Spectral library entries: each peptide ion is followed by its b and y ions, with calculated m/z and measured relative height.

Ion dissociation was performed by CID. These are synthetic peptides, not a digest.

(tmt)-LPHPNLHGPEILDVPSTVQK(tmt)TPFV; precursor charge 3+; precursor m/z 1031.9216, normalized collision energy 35
(343.254, 5) b1
(362.207, 1) y3
(463.255, 1) y4
(519.806, 2) b7²⁺
(548.317, 3) b8²⁺
(577.366, 6) b3
(661.364, 9) b10²⁺
(666.890, 8) y10²⁺
(716.424, 1) y11²⁺
(717.906, 10) b11²⁺
(773.938, 2) y12²⁺
(774.448, 16) b12²⁺
(788.462, 3) b5
(820.513, 5) y5
(831.962, 100) b13²⁺
(881.496, 73) b14²⁺
(887.022, 2) y14²⁺
(901.546, 6) b6
(930.022, 6) b15²⁺
(948.572, 8) y6
(973.539, 8) b16²⁺
(1000.069, 7) y16²⁺
(1038.605, 6) b7
(1047.640, 4) y7
(1073.597, 4) b18²⁺
(1095.626, 3) b8
(1097.109, 3) y18²⁺
(1137.626, 4) b19²⁺
(1148.688, 3) y8
(1235.720, 3) y9
(1259.199, 7) y21²⁺
(1316.255, 4) b20²⁺
(1321.721, 2) b10
(1332.772, 51) y10
(1366.779, 3) b21²⁺
(1376.255, 12) y23²⁺
(1431.841, 10) y11
(1546.868, 5) y12
(1547.890, 3) b12
(1659.952, 3) y13
(1662.917, 2) b13
(1761.985, 5) b14

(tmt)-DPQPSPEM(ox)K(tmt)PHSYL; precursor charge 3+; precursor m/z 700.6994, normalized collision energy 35
(345.197, 39) b1
(442.250, 3) b2
(487.287, 3) y6²⁺
(519.256, 4) y4
(560.805, 10) y7²⁺
(570.308, 40) b3
(616.309, 39) y5
(625.326, 1) y8²⁺
(667.361, 9) b4
(673.852, 88) y9²⁺
(717.368, 1) y10²⁺
(742.895, 100) b9²⁺
(754.393, 38) b5
(765.895, 26) y11²⁺
(791.421, 3) b10²⁺
(851.446, 3) b6
(859.950, 13) b11²⁺
(878.451, 52) y13²⁺
(903.466, 2) b12²⁺
(973.567, 8) y6
(980.489, 9) b7
(1120.602, 3) y7
(1127.524, 1) b8
(1249.645, 2) y8
(1346.698, 6) y9

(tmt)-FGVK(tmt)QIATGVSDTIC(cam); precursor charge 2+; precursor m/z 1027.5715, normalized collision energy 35
(377.239, 2) b1
(434.260, 1) b2
(533.328, 2) b3
(601.887, 6) b7²⁺
(652.411, 9) b8²⁺
(680.921, 11) b9²⁺
(694.308, 2) y6
(730.456, 12) b10²⁺
(751.329, 4) y7
(773.971, 9) b11²⁺
(831.485, 100) b12²⁺
(852.377, 6) y8
(882.009, 47) b13²⁺
(890.586, 6) b4
(923.414, 4) y9
(938.551, 31) b14²⁺
(1131.729, 16) b6
(1202.766, 16) b7
(1303.814, 10) b8
(1360.835, 4) b9
(1459.904, 7) b10
(1521.814, 3) y12
(1546.936, 1) b11
(1661.963, 1) b12
(1677.904, 3) y14

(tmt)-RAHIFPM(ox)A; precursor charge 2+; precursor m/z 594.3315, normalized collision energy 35
(237.090, 5) y2
(334.143, 51) y3
(354.229, 7) b4²⁺
(386.271, 8) b1
(427.764, 42) b5²⁺
(457.308, 5) b2
(476.290, 23) b6²⁺
(481.212, 21) y4
(549.808, 70) b7²⁺
(707.451, 31) b4
(731.354, 4) y6
(802.392, 4) y7
(854.520, 100) b5

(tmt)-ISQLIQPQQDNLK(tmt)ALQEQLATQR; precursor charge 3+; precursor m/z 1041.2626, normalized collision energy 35
(343.254, 7) b1
(404.225, 3) y3
(423.227, 1) y7²⁺
(430.286, 10) b2
(475.262, 7) y4
(543.799, 1) y9²⁺
(558.345, 24) b3
(588.346, 4) y5
(671.429, 39) b4
(716.405, 8) y6
(757.946, 7) y11²⁺
(784.513, 40) b5
(814.488, 6) y12²⁺
(845.448, 8) y7
(871.510, 93) y13²⁺
(912.572, 66) b6
(929.023, 10) y14²⁺
(973.506, 16) y8
(983.080, 42) b13²⁺
(993.052, 9) y15²⁺
(1009.624, 97) b7
(1018.599, 36) b14²⁺
(1075.141, 11) b15²⁺
(1086.590, 18) y9
(1105.608, 100) y17²⁺
(1137.683, 5) b8
(1139.170, 17) b16²⁺
(1157.627, 26) y10
(1169.637, 13) y18²⁺
(1203.692, 15) b17²⁺
(1226.179, 35) y19²⁺
(1265.741, 3) b9
(1267.721, 10) b18²⁺
(1282.722, 14) y20²⁺
(1324.263, 8) b19²⁺
(1346.751, 9) y21²⁺
(1359.781, 14) b20²⁺
(1380.768, 37) b10
(1390.267, 51) y22²⁺
(1410.305, 4) b21²⁺
(1474.334, 27) b22²⁺
(1494.811, 6) b11
(1514.885, 8) y11
(1627.969, 3) y12
(1742.012, 6) y13
(1857.039, 2) y14

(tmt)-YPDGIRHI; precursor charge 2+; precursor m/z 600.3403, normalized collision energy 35
(269.161, 19) y2
(269.677, 2) y4²⁺
(393.234, 100) b1
(404.227, 4) y7²⁺
(425.262, 3) y3
(466.264, 89) b6²⁺
(490.286, 8) b2
(534.793, 58) b7²⁺
(538.346, 6) y4
(595.367, 97) y5
(605.313, 64) b3
(662.335, 4) b4
(710.394, 4) y6
(775.419, 10) b5
(807.447, 98) y7
(931.520, 25) b6

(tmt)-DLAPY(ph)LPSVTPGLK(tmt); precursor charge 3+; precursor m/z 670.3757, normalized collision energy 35
(322.221, 64) y4²⁺
(372.744, 49) y5²⁺
(376.276, 26) y1
(422.279, 5) y6²⁺
(458.281, 3) b2
(465.795, 3) y7²⁺
(489.360, 12) y2
(514.321, 23) y8²⁺
(529.318, 15) b3
(546.381, 18) y3
(570.863, 5) y9²⁺
(626.371, 8) b4
(643.434, 100) y4
(740.904, 2) y11²⁺
(744.482, 47) y5
(776.423, 1) y12²⁺
(843.550, 7) y6
(869.401, 7) b5
(930.582, 1) y7
(982.485, 49) b6
(1027.635, 2) y8
(1079.538, 1) b7
(1166.570, 5) b8
(1265.638, 8) b9
(1366.686, 11) b10

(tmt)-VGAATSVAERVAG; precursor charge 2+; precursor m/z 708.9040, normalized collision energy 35
(301.666, 35) y6²⁺
(329.239, 62) b1
(386.260, 13) b2
(402.246, 15) y4
(445.241, 6) y9²⁺
(457.297, 16) b3
(480.759, 3) y10²⁺
(516.278, 1) y11²⁺
(528.334, 18) b4
(531.289, 6) y5
(544.788, 9) y12²⁺
(586.335, 60) b10²⁺
(602.326, 12) y6
(629.382, 15) b5
(635.869, 31) b11²⁺
(671.388, 88) b12²⁺
(701.394, 4) y7
(716.414, 10) b6
(788.426, 12) y8
(815.482, 26) b7
(886.520, 16) b8
(889.474, 24) y9
(960.511, 15) y10
(1015.562, 21) b9
(1031.548, 9) y11
(1088.569, 100) y12

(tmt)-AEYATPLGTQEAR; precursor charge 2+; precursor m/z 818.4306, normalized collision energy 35
(246.156, 11) y2
(301.207, 14) b1
(375.199, 1) y3
(430.250, 59) b2
(503.257, 5) y4
(593.313, 44) b3
(604.305, 5) y5
(661.326, 13) y6
(664.350, 55) b4
(765.398, 100) b5
(774.410, 4) y7
(862.451, 2) b6
(871.463, 92) y8
(972.511, 39) y9
(975.535, 26) b7
(1032.556, 9) b8
(1043.548, 45) y10
(1133.604, 8) b9
(1206.611, 57) y11
(1261.663, 6) b10
(1335.654, 23) y12
(1390.705, 29) b11
(1461.742, 13) b12

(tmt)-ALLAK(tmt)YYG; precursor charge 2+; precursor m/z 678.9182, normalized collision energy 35
(301.207, 28) b1
(402.166, 2) y3
(414.291, 32) b2
(415.734, 8) y5²⁺
(472.276, 2) y6²⁺
(478.339, 71) b5²⁺
(527.375, 33) b3
(528.818, 11) y7²⁺
(559.871, 60) b6²⁺
(598.413, 21) b4
(641.402, 100) b7²⁺
(759.424, 23) y4
(830.461, 42) y5
(943.545, 32) y6
(955.670, 2) b5
(1056.629, 28) y7

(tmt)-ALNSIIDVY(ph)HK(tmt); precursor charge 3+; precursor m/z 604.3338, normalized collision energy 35
(257.171, 23) y2²⁺
(301.207, 4) b1
(376.276, 82) y1
(378.686, 42) y3²⁺
(414.291, 5) b2
(428.220, 74) y4²⁺
(485.733, 100) y5²⁺
(513.335, 61) y2
(528.334, 12) b3
(542.276, 28) y6²⁺
(598.818, 51) y7²⁺
(615.366, 26) b4
(642.334, 2) y8²⁺
(699.355, 4) y9²⁺
(718.363, 18) b10²⁺
(728.450, 62) b5
(755.897, 3) y10²⁺
(756.364, 49) y3
(841.534, 49) b6
(855.433, 9) y4
(956.561, 57) b7
(970.460, 19) y5
(1055.630, 15) b8
(1083.544, 4) y6
(1298.660, 9) b9

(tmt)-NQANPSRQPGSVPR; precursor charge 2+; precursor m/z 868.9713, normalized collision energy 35
(272.172, 14) y2
(344.213, 18) b1
(371.240, 5) y3
(458.272, 2) y4
(472.272, 34) b2
(499.272, 7) b7²⁺
(515.294, 14) y5
(540.799, 5) y10²⁺
(543.309, 32) b3
(563.302, 7) b8²⁺
(597.821, 9) y11²⁺
(611.828, 5) b9²⁺
(612.346, 75) y6
(633.339, 7) y12²⁺
(640.339, 23) b10²⁺
(657.352, 100) b4
(683.855, 73) b11²⁺
(697.368, 16) y13²⁺
(733.389, 61) b12²⁺
(740.405, 34) y7
(754.405, 9) b5
(781.915, 43) b13²⁺
(841.437, 14) b6
(896.506, 2) y8
(997.538, 43) b7
(1080.591, 25) y10
(1125.596, 27) b8
(1194.634, 5) y11
(1265.671, 5) y12
(1279.670, 5) b10
(1366.703, 9) b11
(1465.771, 50) b12
(1562.824, 23) b13